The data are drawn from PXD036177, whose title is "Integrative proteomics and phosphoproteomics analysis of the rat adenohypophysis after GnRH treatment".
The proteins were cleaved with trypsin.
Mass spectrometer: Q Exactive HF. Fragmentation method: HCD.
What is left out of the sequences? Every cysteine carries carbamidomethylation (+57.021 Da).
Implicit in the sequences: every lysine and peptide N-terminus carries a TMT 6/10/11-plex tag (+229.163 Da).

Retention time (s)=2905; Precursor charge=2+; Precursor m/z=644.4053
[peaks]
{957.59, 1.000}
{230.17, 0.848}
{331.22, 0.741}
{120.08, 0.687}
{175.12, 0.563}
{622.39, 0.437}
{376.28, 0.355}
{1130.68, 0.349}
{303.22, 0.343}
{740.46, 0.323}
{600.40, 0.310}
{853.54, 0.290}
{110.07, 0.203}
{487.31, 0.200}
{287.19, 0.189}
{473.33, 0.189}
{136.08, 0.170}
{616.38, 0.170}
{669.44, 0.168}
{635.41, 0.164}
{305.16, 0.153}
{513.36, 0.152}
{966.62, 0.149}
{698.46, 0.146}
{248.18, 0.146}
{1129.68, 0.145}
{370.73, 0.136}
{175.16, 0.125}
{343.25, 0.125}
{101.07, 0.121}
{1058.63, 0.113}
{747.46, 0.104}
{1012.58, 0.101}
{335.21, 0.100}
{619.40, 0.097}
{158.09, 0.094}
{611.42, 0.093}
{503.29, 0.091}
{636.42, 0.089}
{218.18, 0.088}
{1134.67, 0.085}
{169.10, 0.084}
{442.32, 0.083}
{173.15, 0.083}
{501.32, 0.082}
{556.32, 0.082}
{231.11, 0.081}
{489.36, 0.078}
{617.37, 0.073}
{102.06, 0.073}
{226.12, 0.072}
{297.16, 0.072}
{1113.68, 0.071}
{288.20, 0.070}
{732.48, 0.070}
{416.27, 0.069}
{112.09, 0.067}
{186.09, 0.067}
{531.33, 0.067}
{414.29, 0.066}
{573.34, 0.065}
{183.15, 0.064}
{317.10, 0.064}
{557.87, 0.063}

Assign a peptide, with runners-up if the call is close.
TPQLALIFR
Chance of being right: 0.99

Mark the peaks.
immonium Q = 101.07 | immonium R-NH3 = 112.09 | immonium F = 120.08 | y(1)-NH3 = 158.09 | y(1) = 175.12 | int. PQ = 226.12 | cleaved tag = 230.17 | a(1) = 303.22 | y(2)-NH3 = 305.16 | b(1) = 331.22 | y(4)-NH3 = 531.33 | y(5) = 619.40 | y(6) = 732.48 | b(6) = 853.54 | y(8) = 957.59 | b(7) = 966.62

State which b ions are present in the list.
b1, b6 and b7.

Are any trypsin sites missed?
Count: 0.

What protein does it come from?
Guanine deaminase (Gda, F7E134), residues 104 to 112.

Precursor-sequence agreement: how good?
Calculated m/z 644.4030 implies an error of +3.6 ppm.